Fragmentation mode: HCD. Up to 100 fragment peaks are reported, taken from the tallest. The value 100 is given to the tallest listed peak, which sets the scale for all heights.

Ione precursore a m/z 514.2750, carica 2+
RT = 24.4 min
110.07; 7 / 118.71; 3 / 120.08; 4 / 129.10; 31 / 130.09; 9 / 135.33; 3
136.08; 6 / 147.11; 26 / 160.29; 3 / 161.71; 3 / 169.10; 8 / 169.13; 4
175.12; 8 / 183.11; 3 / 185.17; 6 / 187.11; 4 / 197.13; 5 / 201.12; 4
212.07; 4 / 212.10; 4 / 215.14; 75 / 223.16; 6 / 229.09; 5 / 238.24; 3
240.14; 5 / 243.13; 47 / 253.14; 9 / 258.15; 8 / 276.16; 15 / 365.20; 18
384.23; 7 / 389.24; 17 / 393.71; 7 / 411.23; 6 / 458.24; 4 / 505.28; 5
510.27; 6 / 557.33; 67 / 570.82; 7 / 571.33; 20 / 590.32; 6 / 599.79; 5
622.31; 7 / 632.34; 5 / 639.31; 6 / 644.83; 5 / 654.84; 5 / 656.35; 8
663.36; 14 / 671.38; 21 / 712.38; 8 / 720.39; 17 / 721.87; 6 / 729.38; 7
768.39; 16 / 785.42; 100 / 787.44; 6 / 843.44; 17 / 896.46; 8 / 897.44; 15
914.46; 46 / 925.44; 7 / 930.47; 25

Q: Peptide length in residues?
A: Length: 9 residues.

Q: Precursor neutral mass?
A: 1026.535 Da [(m/z − 1.00728) × 2].

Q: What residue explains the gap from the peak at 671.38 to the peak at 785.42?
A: Gap: 114.04 | Match: asparagine (N) | Residue mass: 114.04

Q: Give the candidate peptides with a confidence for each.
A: LENNPALEK
Probability: 99%

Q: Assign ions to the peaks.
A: [(129.10, "y1-H2O"), (130.09, "y1-NH3"), (147.11, "y1"), (169.10, "int PA"), (212.10, "int NP"), (215.14, "a2"), (229.09, "int NN"), (243.13, "b2"), (258.15, "y2-H2O"), (276.16, "y2"), (389.24, "y3"), (411.23, "int PALE"), (505.28, "p-H2O++"), (557.33, "y5"), (639.31, "b6"), (671.38, "y6"), (768.39, "y7-NH3"), (785.42, "y7"), (896.46, "y8-H2O"), (897.44, "y8-NH3"), (914.46, "y8")]

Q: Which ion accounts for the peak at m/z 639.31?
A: The ion at m/z 639.31 is b6, corresponding to the first 6 residues (LENNPA), charge 1+.

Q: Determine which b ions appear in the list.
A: b2 and b6.

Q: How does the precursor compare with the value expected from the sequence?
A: Using the theoretical m/z of 514.2746, one obtains an error of +0.8 ppm.